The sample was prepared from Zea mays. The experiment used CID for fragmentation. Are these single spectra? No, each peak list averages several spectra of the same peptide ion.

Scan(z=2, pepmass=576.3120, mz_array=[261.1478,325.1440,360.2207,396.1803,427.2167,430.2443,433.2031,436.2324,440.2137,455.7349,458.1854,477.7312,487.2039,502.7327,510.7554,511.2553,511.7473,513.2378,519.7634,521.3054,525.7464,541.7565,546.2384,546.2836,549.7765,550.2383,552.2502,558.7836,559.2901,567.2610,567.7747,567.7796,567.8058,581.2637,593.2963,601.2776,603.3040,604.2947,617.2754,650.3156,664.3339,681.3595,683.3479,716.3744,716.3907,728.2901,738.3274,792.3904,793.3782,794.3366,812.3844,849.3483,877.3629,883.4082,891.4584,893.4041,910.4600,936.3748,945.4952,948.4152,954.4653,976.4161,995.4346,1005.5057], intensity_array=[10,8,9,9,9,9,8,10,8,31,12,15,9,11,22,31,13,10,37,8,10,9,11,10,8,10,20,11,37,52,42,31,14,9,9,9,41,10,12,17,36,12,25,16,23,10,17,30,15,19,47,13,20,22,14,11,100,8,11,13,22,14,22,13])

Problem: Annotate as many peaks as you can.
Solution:
- y(3) +VNK, 360.2207
- y(5) +DQ, 603.3040
- y(6) +I, 716.3907
- y(8) +GH, 910.4600
- y(8)^2, 455.7349
- y(9)^2 +Q, 519.7634
- b(6), 664.3339
- b(7) +Q, 792.3904
- b(8) +V, 891.4584
- b(9) +N, 1005.5057
- y(9)-H2O^2, 510.7554
- y(9)-NH3^2, 511.2553
- int. QGHI, 436.2324

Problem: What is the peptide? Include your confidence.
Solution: IQGHIDQVNK
Probability: 99%

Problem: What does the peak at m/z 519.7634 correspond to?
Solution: m/z 519.7634 = y(9)^2; the last 9 residues (QGHIDQVNK), charge 2+.